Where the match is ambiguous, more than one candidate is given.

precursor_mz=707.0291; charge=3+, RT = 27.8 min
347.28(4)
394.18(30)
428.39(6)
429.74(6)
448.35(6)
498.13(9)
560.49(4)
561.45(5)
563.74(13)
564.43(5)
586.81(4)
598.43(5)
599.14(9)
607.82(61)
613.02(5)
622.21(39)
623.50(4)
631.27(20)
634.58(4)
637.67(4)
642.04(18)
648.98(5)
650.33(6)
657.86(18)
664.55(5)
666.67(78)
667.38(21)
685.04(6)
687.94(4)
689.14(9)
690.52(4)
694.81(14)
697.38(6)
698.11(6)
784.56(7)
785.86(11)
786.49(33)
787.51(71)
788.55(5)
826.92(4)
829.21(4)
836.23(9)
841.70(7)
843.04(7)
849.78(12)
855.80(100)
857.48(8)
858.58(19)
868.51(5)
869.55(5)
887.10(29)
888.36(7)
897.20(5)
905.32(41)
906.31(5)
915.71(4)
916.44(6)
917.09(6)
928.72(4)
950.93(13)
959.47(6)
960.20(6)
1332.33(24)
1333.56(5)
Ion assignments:
347.28: y(3)
448.35: y(4)
561.45: y(5)
690.52: y(6)
787.51: y(7)
394.18: y(7)²⁺
858.58: y(8)
429.74: y(8)²⁺
607.82: y(12)²⁺
664.55: y(13)²⁺
960.20: y(19)²⁺
905.32: b(9)
631.27: b(13)²⁺
666.67: b(14)²⁺
836.23: b(17)²⁺
887.10: b(18)²⁺
950.93: y(19)-H2O²⁺
888.36: b(9)-NH3
622.21: b(13)-H2O²⁺
657.86: b(14)-H2O²⁺
599.14: y(12)-H2O²⁺ or y(12)-NH3²⁺
788.55: y(7) M+1
906.31: b(9) M+1
Peptide: TVYVNGSAIPTSAAPEITN[+0.9840]GR
Match confidence: 0.95
Not ruled out: -
Mods: deamidation on N19
Theoretical neutral mass: 2118.0593 Da
Precursor mass error: +2.9 ppm
Matched intensity: 54%
Protein: Copper amine oxidase-like N-terminal domain-containing protein (CLNEO_01590, A0A136WHZ4)
Protein positions: 753-773
Residues the ladder does not order: T1-V2, Y3-A8, P10-A13, N19-R21

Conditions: Species in the dataset: Acetobacterium wieringae and Anaerotignum neopropionicum DSM 3847. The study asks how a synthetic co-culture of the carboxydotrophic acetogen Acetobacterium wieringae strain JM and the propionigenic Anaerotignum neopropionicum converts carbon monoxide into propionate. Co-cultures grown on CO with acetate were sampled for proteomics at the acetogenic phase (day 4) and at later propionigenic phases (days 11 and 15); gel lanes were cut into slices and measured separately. Cell pellets lysed in SDS buffer with sonication; 60 µg protein run shortly on SDS-PAGE, lane cut into four slices, reduced, alkylated, in-gel trypsin digested, C18 cleanup; nanoLC C18 reversed phase, LTQ-Orbitrap XL positive mode, data-dependent CID MS/MS, label-free quantitation. Conditions of this sample: strain: Acetobacterium wieringae strain JM + Anaerotignum neopropionicum DSM 3847; material: cell pellet; treatment: carbon monoxide with 20 mM acetate; medium: basal medium with 1 mM formate, 0.1 g/L yeast extract, 20 mM acetate, CO/N2/CO2 (50:30:20) headspace; time: day 4; extract: SDS lysate, in-gel trypsin digest; fraction: gel slice 1. Proteolytic enzyme: trypsin. Fragmented using CID. Expect fragment mass errors of up to 0.5 m/z.